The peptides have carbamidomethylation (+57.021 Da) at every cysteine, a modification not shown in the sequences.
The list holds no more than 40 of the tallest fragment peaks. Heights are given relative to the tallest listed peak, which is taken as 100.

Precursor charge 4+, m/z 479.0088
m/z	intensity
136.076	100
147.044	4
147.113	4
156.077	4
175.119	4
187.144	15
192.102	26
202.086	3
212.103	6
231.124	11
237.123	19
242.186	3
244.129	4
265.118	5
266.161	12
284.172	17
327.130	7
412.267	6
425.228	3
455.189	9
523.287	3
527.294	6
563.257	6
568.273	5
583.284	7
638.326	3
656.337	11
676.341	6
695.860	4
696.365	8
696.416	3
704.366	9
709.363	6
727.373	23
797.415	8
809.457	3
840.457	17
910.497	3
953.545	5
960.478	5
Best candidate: YTLKPNDQILAEDKHK
Reliability: confident
Could also be: n/a
Modifications: none
Calculated monoisotopic mass: 1912.0054 Da
Error: +0.3 ppm
Share of listed intensity explained: 70%
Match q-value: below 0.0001
Peaks accounted for: [(136.076, "imm(Y)"), (727.373, "y6+"), (237.123, "a2+"), (840.457, "y7+"), (284.172, "y2+"), (266.161, "y2-H2O+"), (656.337, "y5+"), (455.189, "int. PNDQ"), (704.366, "y12++"), (327.130, "int. PND"), (709.363, "y6-H2O+"), (412.267, "y3+"), (212.103, "int. PN"), (527.294, "y4+"), (265.118, "b2+"), (953.545, "y8+"), (568.273, "int. PNDQI"), (960.478, "b8+"), (147.113, "y1+"), (244.129, "int. DK"), (638.326, "y5-H2O+"), (242.186, "int. LK")]

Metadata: The sample under study is from Dicentrarchus labrax. Cleaved with trypsin. Note that the instrument was Q Exactive.